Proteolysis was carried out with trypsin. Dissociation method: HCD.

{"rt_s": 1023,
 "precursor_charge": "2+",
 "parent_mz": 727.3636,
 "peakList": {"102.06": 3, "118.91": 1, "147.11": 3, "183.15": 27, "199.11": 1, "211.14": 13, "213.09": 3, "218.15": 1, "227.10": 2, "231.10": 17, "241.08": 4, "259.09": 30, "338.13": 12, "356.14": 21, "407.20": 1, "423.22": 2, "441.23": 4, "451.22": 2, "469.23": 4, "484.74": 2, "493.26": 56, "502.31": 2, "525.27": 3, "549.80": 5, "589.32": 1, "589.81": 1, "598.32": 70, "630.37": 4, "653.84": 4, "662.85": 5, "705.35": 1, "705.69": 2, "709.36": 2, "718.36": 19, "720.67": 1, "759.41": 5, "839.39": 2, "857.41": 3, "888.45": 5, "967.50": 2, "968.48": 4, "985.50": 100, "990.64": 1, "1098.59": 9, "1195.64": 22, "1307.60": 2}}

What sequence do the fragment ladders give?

Precursor neutral mass is 1452.713 Da (m/z 727.3636, charge state 2+).

y series (read from the C-terminus; start 19.018, water plus a proton):
y1 147.11: +128.09 = K
y2 218.15: +71.04 = A
y4 502.31: +284.16 = tentatively Q + R, order unknown
y5 630.37: +128.06 = Q
y6 759.41: +129.04 = E
y7 888.45: +129.04 = E
y8 985.50: +97.05 = P
y9 1098.59: +113.09 = L/I
y10 1195.64: +97.05 = P
Whole peptide (MH+) minus the last y ion: 258.08 = a mass that would fit E + E

Beginning at a proton (1.007), read the b ions from the N-terminus:
b2 259.09: +258.08 = a mass that would fit E + E
b3 356.14: +97.05 = P
b4 469.23: +113.09 = L/I

Together the steps give (258.08 Da)PLPEEQ(284.16 Da)AK, with each open stretch written as its mass. Leu and Ile weigh the same, so both are written L.

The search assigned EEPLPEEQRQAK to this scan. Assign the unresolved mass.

- EE: calculated 258.085, observed 258.08
- RQ: calculated 284.160, observed 284.16
Peptide mass: 1452.721 Da (calculated).

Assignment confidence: very high, 99%
Assignments: 102.06: a1+ | 147.11: y1+ | 183.15: int PL-CO | 211.14: int PL | 218.15: y2+ | 227.10: int EP | 231.10: a2+ | 241.08: b2-H2O+ | 259.09: b2+ | 338.13: b3-H2O+ | 356.14: b3+ | 441.23: a4+ | 451.22: b4-H2O+ | 469.23: b4+ | 484.74: y8-NH3++ | 493.26: y8++ | 502.31: y4+ | 549.80: y9++ | 589.32: y10-H2O++ | 589.81: y10-NH3++ | 598.32: y10++ | 630.37: y5+ | 653.84: y11-H2O++ | 662.85: y11++ | 718.36: precursor-H2O++ | 759.41: y6+ | 888.45: y7+ | 967.50: y8-H2O+ | 968.48: y8-NH3+ | 985.50: y8+ | 1098.59: y9+ | 1195.64: y10+